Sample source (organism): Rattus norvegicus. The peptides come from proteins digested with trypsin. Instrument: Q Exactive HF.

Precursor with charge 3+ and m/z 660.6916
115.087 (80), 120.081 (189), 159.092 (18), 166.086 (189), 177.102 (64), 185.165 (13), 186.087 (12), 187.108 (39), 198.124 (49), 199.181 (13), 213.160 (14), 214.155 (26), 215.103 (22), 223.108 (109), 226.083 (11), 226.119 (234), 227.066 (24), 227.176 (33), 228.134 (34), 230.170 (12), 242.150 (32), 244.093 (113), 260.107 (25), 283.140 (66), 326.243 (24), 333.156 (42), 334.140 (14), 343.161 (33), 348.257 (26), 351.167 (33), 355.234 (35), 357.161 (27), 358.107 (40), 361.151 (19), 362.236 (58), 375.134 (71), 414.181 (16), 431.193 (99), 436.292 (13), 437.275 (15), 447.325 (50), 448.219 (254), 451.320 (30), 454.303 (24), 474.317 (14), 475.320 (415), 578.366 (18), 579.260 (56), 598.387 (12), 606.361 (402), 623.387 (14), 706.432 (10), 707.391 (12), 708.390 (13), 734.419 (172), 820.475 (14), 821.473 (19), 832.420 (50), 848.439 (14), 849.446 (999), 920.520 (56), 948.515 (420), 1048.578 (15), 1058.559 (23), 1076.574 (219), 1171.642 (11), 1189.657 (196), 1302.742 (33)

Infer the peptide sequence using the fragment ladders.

The neutral mass is 1979.053 Da for the 3+ precursor at m/z 660.6916.

Start at 19.018 (water plus a proton) and follow the y series from the C-terminus:
y1 166.086: +147.068 = F
y2 223.108: +57.022 = G
y3 351.167: +128.059 = Q
y4 448.219: +97.052 = P
y5 579.260: +131.041 = M
Gap between the last y ion and the whole peptide (MH+): 1400.80 = a gap of unknown composition

The b series is read from the N-terminus and starts from a proton (1.007):
b1 362.236: +361.229 = G with the terminal +304.21
b2 475.320: +113.084 = L/I
b3 606.361: +131.041 = M
b4 734.419: +128.058 = Q
b5 849.446: +115.027 = D
b6 948.515: +99.069 = V
b7 1076.574: +128.059 = Q
b8 1189.657: +113.083 = L/I
b9 1302.742: +113.085 = L/I

Given the precursor mass, the b ion at 1302.742 and the y ion at 579.260 break bonds that are 99.07 apart: V

The matched sequence, (tmtpro)-GIMQDVQLLVMPQGF, has a theoretical mass of 1979.054 Da. The masses do not tell L from I, so that choice is not read from the ladders.

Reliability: very strong, 99%
Peaks accounted for:
- 166.09: y1
- 223.11: y2
- 351.17: y3
- 448.22: y4
- 579.26: y5
- 362.24: b1
- 475.32: b2
- 606.36: b3
- 734.42: b4
- 849.45: b5
- 948.52: b6
- 1076.57: b7
- 1189.66: b8
- 1302.74: b9
- 333.16: y3-H2O
- 334.14: y3-NH3
- 431.19: y4-NH3
- 832.42: b5-NH3
- 1058.56: b7-H2O
- 1171.64: b8-H2O
- 447.33: a2
- 578.37: a3
- 920.52: a6
- 1048.58: a7
- 185.17: LV-CO internal
- 186.09: QG internal
- 187.11: DV-CO internal
- 198.12: PQ-CO internal
- 199.18: LL-CO internal
- 213.16: LV internal
- 214.16: QL-CO internal
- 215.10: DV internal
- 226.12: PQ internal
- 227.18: LL internal
- 228.13: VQ internal
- 242.15: QL internal
- 244.09: QD internal
- 260.11: MQ internal
- 283.14: PQG internal
- 326.24: LLV internal
- 343.16: QDV internal
- 355.23: QLL internal
- 357.16: MPQ internal
- 375.13: MQD internal
- 414.18: MPQG internal
- 454.30: VQLL internal
- 120.08: immonium F